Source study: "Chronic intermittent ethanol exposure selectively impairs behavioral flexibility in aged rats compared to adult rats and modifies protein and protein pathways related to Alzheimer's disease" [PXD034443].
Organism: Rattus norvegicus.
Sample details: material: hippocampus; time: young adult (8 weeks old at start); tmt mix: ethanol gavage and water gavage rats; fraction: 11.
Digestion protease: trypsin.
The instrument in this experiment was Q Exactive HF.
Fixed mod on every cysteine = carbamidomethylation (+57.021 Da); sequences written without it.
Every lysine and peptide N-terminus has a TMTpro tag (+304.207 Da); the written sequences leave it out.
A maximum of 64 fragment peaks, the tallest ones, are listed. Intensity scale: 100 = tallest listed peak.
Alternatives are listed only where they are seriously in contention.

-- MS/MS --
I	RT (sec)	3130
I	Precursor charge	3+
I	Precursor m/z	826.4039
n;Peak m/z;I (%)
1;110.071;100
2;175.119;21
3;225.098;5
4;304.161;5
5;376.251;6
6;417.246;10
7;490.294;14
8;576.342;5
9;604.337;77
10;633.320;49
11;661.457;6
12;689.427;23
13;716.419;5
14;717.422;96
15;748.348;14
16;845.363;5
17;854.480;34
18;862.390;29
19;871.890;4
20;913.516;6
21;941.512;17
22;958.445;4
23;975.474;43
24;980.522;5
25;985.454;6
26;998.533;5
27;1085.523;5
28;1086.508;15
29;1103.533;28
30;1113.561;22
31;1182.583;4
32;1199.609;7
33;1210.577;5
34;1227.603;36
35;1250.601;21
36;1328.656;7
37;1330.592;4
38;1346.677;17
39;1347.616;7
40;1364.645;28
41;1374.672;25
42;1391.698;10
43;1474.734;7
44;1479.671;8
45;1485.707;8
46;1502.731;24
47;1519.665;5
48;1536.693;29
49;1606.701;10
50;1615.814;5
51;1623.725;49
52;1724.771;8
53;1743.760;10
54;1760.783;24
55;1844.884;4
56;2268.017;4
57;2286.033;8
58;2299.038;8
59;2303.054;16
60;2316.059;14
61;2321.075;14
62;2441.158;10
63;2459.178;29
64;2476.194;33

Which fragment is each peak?
imm(H) 110.07
y1+ 175.12
internal HS 225.10
y2+ 304.16
b1+ 376.25
y3+ 417.25
b2+ 490.29
a3+ 576.34
b3+ 604.34
y5+ 633.32
a4+ 689.43
b4+ 717.42
y6+ 748.35
y7-NH3+ 845.36
b5+ 854.48
y7+ 862.39
y15-H2O++ 871.89
a6+ 913.52
b6+ 941.51
y8-NH3+ 958.45
y8+ 975.47
b7-H2O+ 980.52
y17-H2O++ 985.45
b7+ 998.53
y9-H2O+ 1085.52
y9-NH3+ 1086.51
y9+ 1103.53
b8+ 1113.56
a9+ 1199.61
b9-NH3+ 1210.58
b9+ 1227.60
y10+ 1250.60
a10+ 1346.68
y11-NH3+ 1347.62
y11+ 1364.65
b10+ 1374.67
a11+ 1474.73
y12+ 1479.67
b11-NH3+ 1485.71
b11+ 1502.73
y13-NH3+ 1519.67
y13+ 1536.69
y14-NH3+ 1606.70
b12+ 1615.81
y14+ 1623.73
y15-NH3+ 1743.76
y15+ 1760.78
b14+ 1844.88

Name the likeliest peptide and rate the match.
ANNLHSGDNFQLNDSEIER
Conf.: secure, 99%

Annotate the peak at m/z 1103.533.
Identity of m/z 1103.533: y9+ - the last 9 residues (QLNDSEIER), charge 1+.